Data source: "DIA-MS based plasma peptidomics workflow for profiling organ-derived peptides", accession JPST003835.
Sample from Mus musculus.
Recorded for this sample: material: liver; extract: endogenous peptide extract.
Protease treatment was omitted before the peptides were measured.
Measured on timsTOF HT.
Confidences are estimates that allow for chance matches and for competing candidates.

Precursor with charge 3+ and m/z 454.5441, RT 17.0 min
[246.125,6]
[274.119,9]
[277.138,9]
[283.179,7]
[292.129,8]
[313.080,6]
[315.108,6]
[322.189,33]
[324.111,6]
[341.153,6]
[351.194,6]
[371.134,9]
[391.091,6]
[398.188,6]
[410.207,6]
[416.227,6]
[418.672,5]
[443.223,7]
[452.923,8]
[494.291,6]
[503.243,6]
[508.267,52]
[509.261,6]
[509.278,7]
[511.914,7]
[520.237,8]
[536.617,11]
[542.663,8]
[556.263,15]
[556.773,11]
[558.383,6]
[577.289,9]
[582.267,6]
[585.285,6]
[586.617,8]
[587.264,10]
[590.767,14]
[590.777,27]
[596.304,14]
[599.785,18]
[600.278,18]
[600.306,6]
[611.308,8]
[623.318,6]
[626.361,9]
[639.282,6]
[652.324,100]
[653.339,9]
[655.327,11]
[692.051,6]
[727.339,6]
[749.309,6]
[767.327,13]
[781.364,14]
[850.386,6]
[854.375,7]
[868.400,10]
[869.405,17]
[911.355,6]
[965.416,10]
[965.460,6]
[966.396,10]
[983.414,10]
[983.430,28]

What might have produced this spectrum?
YSKDSEGSWFR, probability 99%

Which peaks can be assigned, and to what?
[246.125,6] y3-NH3++
[274.119,9] int. SW
[277.138,9] unassigned
[283.179,7] unassigned
[292.129,8] unassigned
[313.080,6] unassigned
[315.108,6] unassigned
[322.189,33] y2
[324.111,6] unassigned
[341.153,6] unassigned
[351.194,6] unassigned
[371.134,9] unassigned
[391.091,6] unassigned
[398.188,6] unassigned
[410.207,6] unassigned
[416.227,6] unassigned
[418.672,5] b8-H2O++
[443.223,7] unassigned
[452.923,8] unassigned
[494.291,6] unassigned
[503.243,6] unassigned
[508.267,52] y3
[509.261,6] unassigned
[509.278,7] unassigned
[511.914,7] unassigned
[520.237,8] unassigned
[536.617,11] unassigned
[542.663,8] unassigned
[556.263,15] y9++
[556.773,11] unassigned
[558.383,6] unassigned
[577.289,9] y4-H2O
[582.267,6] unassigned
[585.285,6] unassigned
[586.617,8] unassigned
[587.264,10] unassigned
[590.767,14] unassigned
[590.777,27] y10-H2O++
[596.304,14] unassigned
[599.785,18] y10++
[600.278,18] unassigned
[600.306,6] unassigned
[611.308,8] unassigned
[623.318,6] unassigned
[626.361,9] unassigned
[639.282,6] unassigned
[652.324,100] y5
[653.339,9] unassigned
[655.327,11] unassigned
[692.051,6] unassigned
[727.339,6] unassigned
[749.309,6] b7-H2O
[767.327,13] b7
[781.364,14] y6
[850.386,6] y7-H2O
[854.375,7] unassigned
[868.400,10] y7
[869.405,17] unassigned
[911.355,6] unassigned
[965.416,10] y8-H2O
[965.460,6] unassigned
[966.396,10] y8-NH3
[983.414,10] y8
[983.430,28] unassigned

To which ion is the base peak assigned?
m/z 652.324 is labelled y5, which refers to the last 5 residues (GSWFR), charge 1+.

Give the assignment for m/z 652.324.
The peak at m/z 652.324 belongs to y5, i.e. the last 5 residues (GSWFR), charge 1+.